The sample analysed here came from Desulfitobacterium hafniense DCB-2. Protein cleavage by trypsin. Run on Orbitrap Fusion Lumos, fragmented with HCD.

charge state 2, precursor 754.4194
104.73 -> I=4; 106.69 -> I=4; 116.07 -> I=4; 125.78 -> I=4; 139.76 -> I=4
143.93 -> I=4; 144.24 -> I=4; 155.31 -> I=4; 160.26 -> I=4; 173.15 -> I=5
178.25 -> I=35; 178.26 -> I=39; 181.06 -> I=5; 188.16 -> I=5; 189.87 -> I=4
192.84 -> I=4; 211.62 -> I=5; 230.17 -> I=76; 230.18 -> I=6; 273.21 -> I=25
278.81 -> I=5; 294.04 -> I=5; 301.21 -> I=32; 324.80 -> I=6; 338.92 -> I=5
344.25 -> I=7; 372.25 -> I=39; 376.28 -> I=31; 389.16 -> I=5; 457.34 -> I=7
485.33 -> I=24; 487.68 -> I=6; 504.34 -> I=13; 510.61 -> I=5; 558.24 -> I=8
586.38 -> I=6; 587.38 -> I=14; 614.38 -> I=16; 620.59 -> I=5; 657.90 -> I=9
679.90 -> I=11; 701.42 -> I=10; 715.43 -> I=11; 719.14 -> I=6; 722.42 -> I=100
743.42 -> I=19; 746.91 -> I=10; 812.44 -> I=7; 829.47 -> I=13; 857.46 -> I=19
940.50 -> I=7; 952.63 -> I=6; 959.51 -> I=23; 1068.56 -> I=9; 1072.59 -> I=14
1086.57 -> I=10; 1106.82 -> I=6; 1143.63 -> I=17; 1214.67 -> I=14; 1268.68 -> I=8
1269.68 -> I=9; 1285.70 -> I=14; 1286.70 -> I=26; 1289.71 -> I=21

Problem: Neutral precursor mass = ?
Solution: By the relation M = (m/z − 1.00728) × 2, M is 1506.824 Da.

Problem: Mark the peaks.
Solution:
mz,ion
230.17,whole tag
273.21,a1
301.21,b1
344.25,a2
372.25,b2
376.28,y1
457.34,a3
485.33,b3
504.34,y2
586.38,a4
587.38,y3-CH4SO
614.38,b4
701.42,y4-CH4SO
715.43,a5
722.42,prec-CH4SO++
743.42,b5
829.47,a6
857.46,b6
940.50,b7-CH4SO
959.51,y6-CH4SO
1068.56,b8-CH4SO
1072.59,y7-CH4SO
1143.63,y8-CH4SO

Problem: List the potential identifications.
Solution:
1. (+229.16)-AAIEENM(+15.99)QK(+229.16) | very strong, 99%